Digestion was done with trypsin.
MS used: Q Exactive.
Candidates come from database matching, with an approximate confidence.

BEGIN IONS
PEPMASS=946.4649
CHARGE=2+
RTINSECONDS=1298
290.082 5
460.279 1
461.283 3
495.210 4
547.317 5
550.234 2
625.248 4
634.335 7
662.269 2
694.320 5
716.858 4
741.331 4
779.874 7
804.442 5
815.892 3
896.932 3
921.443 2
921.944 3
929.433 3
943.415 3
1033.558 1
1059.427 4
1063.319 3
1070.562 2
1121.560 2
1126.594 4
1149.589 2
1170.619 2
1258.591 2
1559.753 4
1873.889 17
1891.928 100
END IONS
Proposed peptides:
1. VYAC[+57.0215]EVTHQGLSSP[+15.9949]VTK 0.35
Identified fragments: prec 1891.928, y6 634.335, y14++ 779.874, y5 547.317, y8 804.442, y16++ 896.932, y11 1170.619, b11 1258.591, y4 460.279